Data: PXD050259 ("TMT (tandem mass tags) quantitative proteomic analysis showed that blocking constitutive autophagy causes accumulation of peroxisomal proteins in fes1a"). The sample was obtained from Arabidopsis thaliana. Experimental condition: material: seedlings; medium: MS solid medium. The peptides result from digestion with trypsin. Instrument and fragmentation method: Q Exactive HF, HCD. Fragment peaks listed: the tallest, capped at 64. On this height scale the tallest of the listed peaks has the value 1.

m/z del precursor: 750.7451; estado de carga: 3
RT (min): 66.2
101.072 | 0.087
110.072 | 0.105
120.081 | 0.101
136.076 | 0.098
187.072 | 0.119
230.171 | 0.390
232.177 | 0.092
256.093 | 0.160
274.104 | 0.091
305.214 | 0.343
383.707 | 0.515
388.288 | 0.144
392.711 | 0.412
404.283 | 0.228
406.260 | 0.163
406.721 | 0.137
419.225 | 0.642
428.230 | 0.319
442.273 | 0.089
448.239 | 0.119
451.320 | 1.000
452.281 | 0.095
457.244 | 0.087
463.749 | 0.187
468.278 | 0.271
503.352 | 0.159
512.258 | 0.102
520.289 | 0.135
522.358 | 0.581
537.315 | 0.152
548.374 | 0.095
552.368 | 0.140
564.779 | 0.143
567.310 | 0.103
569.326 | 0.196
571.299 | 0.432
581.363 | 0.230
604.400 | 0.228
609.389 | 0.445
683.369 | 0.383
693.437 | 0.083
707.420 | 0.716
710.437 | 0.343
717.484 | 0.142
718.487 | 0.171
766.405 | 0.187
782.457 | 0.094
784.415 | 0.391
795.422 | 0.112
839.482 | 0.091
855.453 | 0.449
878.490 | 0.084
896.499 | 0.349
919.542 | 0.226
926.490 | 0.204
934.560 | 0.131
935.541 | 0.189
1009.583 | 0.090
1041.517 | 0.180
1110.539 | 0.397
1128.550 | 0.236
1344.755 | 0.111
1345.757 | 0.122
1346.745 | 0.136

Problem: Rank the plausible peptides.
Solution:
1) [TMTpro]-TYNTAADSLLGETSAK[TMTpro]: 0.99

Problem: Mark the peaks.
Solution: Imm-Y at 136.076 | int ADS-18 at 256.093 | int ADS at 274.104 | whole tag at 305.214 | b1 at 406.260 | y1 at 451.320 | y2 at 522.358 | b2 at 569.326 | y3 at 609.389 | b3 at 683.369 | y4 at 710.437 | b4-18 at 766.405 | b4 at 784.415 | y5 at 839.482 | b5 at 855.453 | y6-18 at 878.490 | y6 at 896.499 | b6 at 926.490 | y7 at 1009.583 | b7 at 1041.517 | b8-18 at 1110.539 | b8 at 1128.550

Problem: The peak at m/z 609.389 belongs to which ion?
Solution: Peak m/z 609.389 -> y3: the last 3 residues (SAK), charge 1+.

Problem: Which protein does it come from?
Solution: Probable nucleolar protein 5-2 (NOP5-2, Q9MAB3), residues 435 to 450.